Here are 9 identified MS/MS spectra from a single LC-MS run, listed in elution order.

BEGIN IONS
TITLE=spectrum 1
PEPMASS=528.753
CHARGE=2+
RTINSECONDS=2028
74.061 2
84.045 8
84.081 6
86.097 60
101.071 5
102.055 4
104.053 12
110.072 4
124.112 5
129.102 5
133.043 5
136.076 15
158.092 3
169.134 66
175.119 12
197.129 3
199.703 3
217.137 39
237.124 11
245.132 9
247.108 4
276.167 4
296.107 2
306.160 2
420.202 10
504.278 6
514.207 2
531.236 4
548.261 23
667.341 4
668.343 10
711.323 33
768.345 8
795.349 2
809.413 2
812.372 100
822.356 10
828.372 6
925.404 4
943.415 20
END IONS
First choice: LMTYQNMR (confident, 99%)
Modified residues: none
Theoretical neutral mass: 1055.4892 Da
Taxon: Schistosoma mansoni
Annotated peaks:
- 74.061: Imm-T
- 84.045: Imm-Q-NH3
- 86.097: Imm-L/I
- 101.071: Imm-Q
- 104.053: Imm-M
- 136.076: Imm-Y
- 158.092: y1-NH3
- 175.119: y1
- 217.137: a2
- 245.132: b2
- 306.160: y2
- 420.202: y3
- 531.236: y4-NH3
- 548.261: y4
- 711.323: y5
- 795.349: y6-NH3
- 812.372: y6
- 925.404: y7-H2O
- 943.415: y7

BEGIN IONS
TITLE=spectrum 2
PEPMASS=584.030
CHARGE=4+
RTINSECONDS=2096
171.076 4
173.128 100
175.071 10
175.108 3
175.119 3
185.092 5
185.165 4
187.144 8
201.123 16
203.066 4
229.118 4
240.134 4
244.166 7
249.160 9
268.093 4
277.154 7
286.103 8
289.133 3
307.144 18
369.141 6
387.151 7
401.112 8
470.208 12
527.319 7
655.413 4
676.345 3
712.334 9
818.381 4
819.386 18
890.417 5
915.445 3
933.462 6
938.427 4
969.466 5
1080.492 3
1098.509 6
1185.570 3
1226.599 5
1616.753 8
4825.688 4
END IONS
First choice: SLDSTTLC(cam)TQKEEKEIYC(cam)K (probable, 90%)
Modified residues: carbamidomethylation on C8 and carbamidomethylation on C18
Theoretical neutral mass: 2332.0927 Da
Taxon: Schistosoma mansoni
Annotated peaks:
- 173.128: a2
- 175.071: DS-CO internal
- 201.123: b2
- 203.066: DS internal
- 229.118: LD internal
- 249.160: IY-CO internal
- 277.154: IY internal
- 289.133: y2-H2O
- 307.144: y2
- 470.208: y3
- 712.334: y5
- 915.445: y14^2+
- 969.466: y7
- 1080.492: y8-H2O
- 1098.509: y8
- 1226.599: y9

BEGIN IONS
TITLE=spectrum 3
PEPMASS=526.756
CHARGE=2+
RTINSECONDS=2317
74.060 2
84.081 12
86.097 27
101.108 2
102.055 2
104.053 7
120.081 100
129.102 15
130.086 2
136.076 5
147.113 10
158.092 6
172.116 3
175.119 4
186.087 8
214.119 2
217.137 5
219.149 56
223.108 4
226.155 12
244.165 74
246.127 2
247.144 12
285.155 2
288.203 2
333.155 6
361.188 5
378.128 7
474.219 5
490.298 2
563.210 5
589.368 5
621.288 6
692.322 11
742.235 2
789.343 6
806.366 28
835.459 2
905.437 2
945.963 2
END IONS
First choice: FVNAFDDPK (confident, 99%)
Modified residues: none
Theoretical neutral mass: 1051.4975 Da
Taxon: Schistosoma mansoni
Annotated peaks:
- 84.081: Imm-K-NH3
- 101.108: Imm-K
- 120.081: Imm-F
- 129.102: y1-H2O
- 130.086: y1-NH3
- 147.113: y1
- 158.092: NA-CO internal
- 186.087: NA internal
- 214.119: VN internal
- 219.149: a2
- 226.155: y2-H2O
- 244.165: y2
- 247.144: b2
- 285.155: VNA internal
- 333.155: NAF internal
- 361.188: b3
- 378.128: FDD internal
- 474.219: y4
- 621.288: y5
- 692.322: y6
- 789.343: y7-NH3
- 806.366: y7
- 905.437: y8

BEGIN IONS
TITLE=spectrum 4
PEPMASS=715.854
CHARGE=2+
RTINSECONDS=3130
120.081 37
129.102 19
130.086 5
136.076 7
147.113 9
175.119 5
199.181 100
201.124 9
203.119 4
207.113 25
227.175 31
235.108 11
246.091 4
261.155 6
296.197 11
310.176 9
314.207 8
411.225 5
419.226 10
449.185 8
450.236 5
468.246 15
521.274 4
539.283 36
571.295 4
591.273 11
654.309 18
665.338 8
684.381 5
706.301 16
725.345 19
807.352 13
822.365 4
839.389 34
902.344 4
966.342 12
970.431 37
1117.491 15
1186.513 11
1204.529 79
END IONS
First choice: IISFMNADAGTYK (confident, 99%)
Modified residues: none
Theoretical neutral mass: 1429.6912 Da
Annotated peaks:
- 120.081: Imm-F
- 129.102: y1-H2O
- 130.086: y1-NH3
- 136.076: Imm-Y
- 147.113: y1
- 199.181: a2
- 201.124: IS internal
- 207.113: SF-CO internal
- 227.175: b2
- 235.108: SF internal
- 246.091: MN internal
- 296.197: b3-H2O
- 310.176: y2
- 314.207: b3
- 411.225: y3
- 450.236: y4-H2O
- 468.246: y4
- 521.274: y5-H2O
- 539.283: y5
- 654.309: y6
- 725.345: y7
- 822.365: y8-NH3
- 839.389: y8
- 970.431: y9
- 1117.491: y10
- 1186.513: y11-H2O
- 1204.529: y11

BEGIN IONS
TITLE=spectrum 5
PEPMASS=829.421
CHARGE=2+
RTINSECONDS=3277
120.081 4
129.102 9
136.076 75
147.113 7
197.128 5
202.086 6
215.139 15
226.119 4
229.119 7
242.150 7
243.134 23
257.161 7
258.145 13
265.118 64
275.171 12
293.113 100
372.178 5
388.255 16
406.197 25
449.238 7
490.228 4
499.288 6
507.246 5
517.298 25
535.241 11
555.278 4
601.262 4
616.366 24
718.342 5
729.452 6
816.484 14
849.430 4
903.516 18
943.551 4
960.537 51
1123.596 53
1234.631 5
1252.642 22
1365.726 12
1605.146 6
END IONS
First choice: YELEYGSSIVEIQK (confident, 99%)
Modified residues: none
Theoretical neutral mass: 1656.8247 Da
Taxon: Schistosoma mansoni
Annotated peaks:
- 129.102: y1-H2O
- 136.076: Imm-Y
- 147.113: y1
- 215.139: EL-CO internal
- 229.119: VE internal
- 242.150: IQ internal
- 243.134: EL internal
- 257.161: y2-H2O
- 258.145: y2-NH3
- 265.118: a2
- 275.171: y2
- 293.113: b2
- 372.178: ELE internal
- 388.255: y3
- 406.197: b3
- 499.288: y4-H2O
- 507.246: a4
- 517.298: y4
- 535.241: b4
- 616.366: y5
- 729.452: y6
- 816.484: y7
- 903.516: y8
- 960.537: y9
- 1123.596: y10
- 1234.631: y11-H2O
- 1252.642: y11
- 1365.726: y12

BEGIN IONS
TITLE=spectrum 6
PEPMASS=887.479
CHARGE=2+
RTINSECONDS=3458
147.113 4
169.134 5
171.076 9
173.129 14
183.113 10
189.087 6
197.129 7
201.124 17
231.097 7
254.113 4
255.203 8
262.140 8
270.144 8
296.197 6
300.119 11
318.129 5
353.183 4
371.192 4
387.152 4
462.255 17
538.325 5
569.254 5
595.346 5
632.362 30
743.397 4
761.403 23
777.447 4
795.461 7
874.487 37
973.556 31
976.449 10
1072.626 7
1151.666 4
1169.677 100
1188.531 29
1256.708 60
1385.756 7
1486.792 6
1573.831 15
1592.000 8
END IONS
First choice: VTSTESPVVLEGLSIDK (confident, 99%)
Modified residues: none
Theoretical neutral mass: 1772.9408 Da
Annotated peaks:
- 147.113: y1
- 169.134: PV-CO internal
- 171.076: TS-H2O internal
- 173.129: a2
- 183.113: b2-H2O
- 189.087: TS internal
- 197.129: PV internal
- 201.124: b2
- 231.097: TE internal
- 262.140: y2
- 270.144: b3-H2O
- 296.197: PVV internal
- 300.119: STE-H2O internal
- 318.129: STE internal
- 371.192: b4-H2O
- 462.255: y4
- 538.325: PVVLE internal
- 595.346: PVVLEG internal
- 632.362: y6
- 743.397: y7-H2O
- 761.403: y7
- 874.487: y8
- 973.556: y9
- 1072.626: y10
- 1151.666: y11-H2O
- 1169.677: y11
- 1256.708: y12
- 1385.756: y13
- 1486.792: y14
- 1573.831: y15

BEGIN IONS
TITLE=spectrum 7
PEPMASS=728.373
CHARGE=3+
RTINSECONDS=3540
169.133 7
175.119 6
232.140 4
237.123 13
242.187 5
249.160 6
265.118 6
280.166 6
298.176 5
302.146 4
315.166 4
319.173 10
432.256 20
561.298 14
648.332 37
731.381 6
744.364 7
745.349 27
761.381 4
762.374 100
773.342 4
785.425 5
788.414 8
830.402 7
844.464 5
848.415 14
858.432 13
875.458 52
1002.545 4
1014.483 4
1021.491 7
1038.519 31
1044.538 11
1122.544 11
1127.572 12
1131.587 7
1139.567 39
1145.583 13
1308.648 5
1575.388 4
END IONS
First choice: LKEAFGDSPVTYLNSELSGR (confident, 99%)
Modified residues: none
Theoretical neutral mass: 2182.0906 Da
Taxon: Schistosoma mansoni
Annotated peaks:
- 175.119: y1
- 232.140: y2
- 237.123: TY-CO internal
- 242.187: b2
- 265.118: TY internal
- 280.166: PVT-H2O internal
- 298.176: PVT internal
- 302.146: y3-NH3
- 315.166: b6-NH3^2+
- 319.173: y3
- 432.256: y4
- 561.298: y5
- 648.332: y6
- 745.349: y7-NH3
- 761.381: b7
- 762.374: y7
- 830.402: b8-H2O
- 848.415: b8
- 858.432: y8-NH3
- 875.458: y8
- 1021.491: y9-NH3
- 1038.519: y9
- 1044.538: b10
- 1122.544: y10-NH3
- 1127.572: b11-H2O
- 1139.567: y10
- 1145.583: b11
- 1308.648: b12

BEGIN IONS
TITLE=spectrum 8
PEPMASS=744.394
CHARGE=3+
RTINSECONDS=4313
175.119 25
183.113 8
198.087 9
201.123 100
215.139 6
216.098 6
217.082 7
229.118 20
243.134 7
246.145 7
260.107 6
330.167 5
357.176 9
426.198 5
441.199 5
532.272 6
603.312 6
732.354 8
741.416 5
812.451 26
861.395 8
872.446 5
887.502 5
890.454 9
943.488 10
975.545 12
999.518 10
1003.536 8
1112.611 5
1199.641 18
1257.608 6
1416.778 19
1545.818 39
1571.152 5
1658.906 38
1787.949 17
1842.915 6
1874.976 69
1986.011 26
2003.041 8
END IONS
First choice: DLQSEIESLSLENSELIRR (probable, 90%)
Modified residues: none
Theoretical neutral mass: 2230.1441 Da
Annotated peaks:
- 175.119: y1
- 198.087: QS-H2O internal
- 201.123: a2
- 215.139: EI-CO internal
- 216.098: QS internal
- 217.082: SE internal
- 229.118: b2
- 243.134: EI internal
- 330.167: SEI internal
- 357.176: b3
- 426.198: b4-H2O
- 887.502: y7
- 999.518: y8-NH3
- 1112.611: y9-NH3
- 1199.641: y10-NH3
- 1416.778: y12
- 1545.818: y13
- 1658.906: y14
- 1787.949: y15
- 1874.976: y16
- 1986.011: y17-NH3
- 2003.041: y17
Further peaks fit a co-eluting peptide: KLEADLAAMQADLEEAANEAK/3 at m/z 744.37, with y5 532.272, y6 603.312, y7 732.354, b7 741.416, b8 812.451, y8 861.395, b9 943.488, b12 1257.608

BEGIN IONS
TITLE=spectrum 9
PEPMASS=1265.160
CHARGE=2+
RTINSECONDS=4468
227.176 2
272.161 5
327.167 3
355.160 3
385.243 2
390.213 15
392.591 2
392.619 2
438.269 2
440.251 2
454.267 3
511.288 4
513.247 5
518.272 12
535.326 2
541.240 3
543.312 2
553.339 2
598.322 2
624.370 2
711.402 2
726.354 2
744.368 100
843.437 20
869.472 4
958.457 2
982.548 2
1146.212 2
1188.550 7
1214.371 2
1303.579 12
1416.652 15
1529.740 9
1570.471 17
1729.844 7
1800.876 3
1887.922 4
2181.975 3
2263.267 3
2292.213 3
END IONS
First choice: LIGTSVASASLLLDTEDVPEGAWGK (confident, 99%)
Modified residues: none
Theoretical neutral mass: 2528.3010 Da
Taxon: Schistosoma mansoni
Annotated peaks:
- 227.176: b2
- 272.161: IGT internal
- 355.160: PEGA internal
- 385.243: b4
- 390.213: y3
- 454.267: b5-H2O
- 518.272: y5
- 541.240: PEGAW internal
- 553.339: b6-H2O
- 624.370: b7-H2O
- 711.402: b8-H2O
- 726.354: y7-H2O
- 744.368: y7
- 843.437: y8
- 869.472: b10-H2O
- 958.457: y9
- 982.548: b11-H2O
- 1188.550: y11
- 1303.579: y12
- 1416.652: y13
- 1529.740: y14
- 1729.844: y16
- 1800.876: y17
- 1887.922: y18

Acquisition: Sample from Schistosoma mansoni. The sample: material: esophageal fragment; time: adult, 45 days after mouse infection. For digestion, trypsin was used.